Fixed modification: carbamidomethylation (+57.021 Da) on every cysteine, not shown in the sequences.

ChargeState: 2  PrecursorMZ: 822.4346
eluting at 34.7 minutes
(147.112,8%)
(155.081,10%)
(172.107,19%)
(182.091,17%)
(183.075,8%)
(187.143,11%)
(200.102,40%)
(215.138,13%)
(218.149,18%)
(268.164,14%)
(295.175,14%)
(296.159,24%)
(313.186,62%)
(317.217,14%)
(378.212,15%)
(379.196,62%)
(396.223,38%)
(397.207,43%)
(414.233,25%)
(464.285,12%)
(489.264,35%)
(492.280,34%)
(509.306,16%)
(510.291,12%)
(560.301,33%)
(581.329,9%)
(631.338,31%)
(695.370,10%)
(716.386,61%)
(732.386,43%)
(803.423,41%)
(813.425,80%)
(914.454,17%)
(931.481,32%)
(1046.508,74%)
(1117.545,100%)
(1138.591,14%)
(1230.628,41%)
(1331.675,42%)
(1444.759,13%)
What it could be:
#1 QALTLADQATAAGDVAK, 99%
Mods: none
Monoisotopic mass: 1642.8526 Da
Matched intensity: 81%
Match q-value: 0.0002
Protein: 35 kDa protein (MSMEG_2695, A0QVU2)
Protein positions: 78-94
Neutral mass: 1642.855 Da
Order not fixed by the main ion series: Q1-A2, G13-D14
Peaks accounted for:
m/z 1117.545: y12
m/z 813.425: precursor-H2O²⁺
m/z 1046.508: y11
m/z 313.186: b3
m/z 397.207: b4-NH3
m/z 732.386: y8
m/z 1331.675: y14
m/z 1230.628: y13
m/z 803.423: y9
m/z 200.102: b2
m/z 396.223: b4-H2O
m/z 489.264: y5
m/z 560.301: y6
m/z 931.481: y10
m/z 631.338: y7
m/z 414.233: b4
m/z 296.159: b3-NH3
m/z 172.107: a2
m/z 218.149: y2
m/z 182.091: b2-H2O
m/z 914.454: y10-NH3
m/z 509.306: b5-H2O
m/z 317.217: y3
m/z 295.175: b3-H2O
m/z 1444.759: y15
m/z 215.138: LT internal
m/z 510.291: b5-NH3
m/z 187.143: LT-CO internal
m/z 695.370: b7-H2O
m/z 581.329: b6-NH3
m/z 147.112: y1
m/z 183.075: b2-NH3

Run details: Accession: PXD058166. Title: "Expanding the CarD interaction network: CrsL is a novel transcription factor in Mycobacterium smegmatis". The sample was obtained from Mycolicibacterium smegmatis. Conditions of this sample: material: cells; genotype: wild type (untagged); time: stationary phase (24 h); medium: Middlebrook 7H9 with 0.2% glycerol and 0.05% Tween 80; extract: anti-FLAG immunoprecipitation eluate. Protease for the digest: trypsin. Run on Orbitrap Fusion Lumos, fragmented with HCD.